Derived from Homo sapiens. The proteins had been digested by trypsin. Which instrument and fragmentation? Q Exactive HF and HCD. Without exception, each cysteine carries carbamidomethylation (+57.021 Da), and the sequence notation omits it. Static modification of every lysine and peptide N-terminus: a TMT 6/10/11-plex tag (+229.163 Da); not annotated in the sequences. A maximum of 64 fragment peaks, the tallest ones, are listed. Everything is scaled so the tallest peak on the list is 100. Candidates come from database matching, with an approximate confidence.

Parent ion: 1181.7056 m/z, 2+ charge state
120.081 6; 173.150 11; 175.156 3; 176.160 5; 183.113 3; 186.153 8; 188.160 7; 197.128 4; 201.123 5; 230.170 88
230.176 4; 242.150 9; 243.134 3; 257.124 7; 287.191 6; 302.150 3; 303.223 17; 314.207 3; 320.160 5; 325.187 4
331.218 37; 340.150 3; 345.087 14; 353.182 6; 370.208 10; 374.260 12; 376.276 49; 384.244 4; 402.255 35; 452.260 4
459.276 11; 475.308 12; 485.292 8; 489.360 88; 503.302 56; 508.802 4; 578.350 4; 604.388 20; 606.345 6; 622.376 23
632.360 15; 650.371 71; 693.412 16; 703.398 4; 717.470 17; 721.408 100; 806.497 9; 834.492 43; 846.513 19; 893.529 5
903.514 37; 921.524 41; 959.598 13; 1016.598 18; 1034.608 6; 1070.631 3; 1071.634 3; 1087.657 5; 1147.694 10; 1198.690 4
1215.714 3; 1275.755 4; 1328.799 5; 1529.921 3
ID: TATFAISILQQIELDLK
Conf.: 0.99
Modified residues: only the fixed ones
Molecular formula: C103[13C]8H186N22[15N]2O31
Calculated mass: 2361.3925 Da
Mass error: +1.8 ppm
Cleavages seen: 16 of 16
Source protein: Eukaryotic initiation factor 4A-I (EIF4A1, P60842)
Protein positions: 83-99
Precursor neutral mass: 2361.397 Da
Fragment annotation:
b5	721.408
y2	489.360
tag ion	230.170
b4	650.371
b3	503.302
y1	376.276
b6	834.492
b7	921.524
b1	331.218
b7-H2O	903.514
b2	402.255
a4	622.376
y3	604.388
y5	846.513
y16(2+)	1016.598
a1	303.223
y4	717.470
a5	693.412
b4-H2O	632.360
y6	959.598
a3	475.308
a2	374.260
b9	1147.694
int LQQ	370.208
a6	806.497
int LQ	242.150
b3-H2O	485.292
int QQ	257.124
b8	1034.608
imm F	120.081
y9	1328.799
int IS	201.123
int ATF	320.160
a7	893.529
y7	1087.657
y8-NH3	1198.690
b10	1275.755
b5-H2O	703.398
b2-H2O	384.244
int IS-H2O	183.113
y8	1215.714
int ATF-H2O	302.150
y7-NH3 isotope	1071.634
int IE	243.134
y7-NH3	1070.631
int ISI	314.207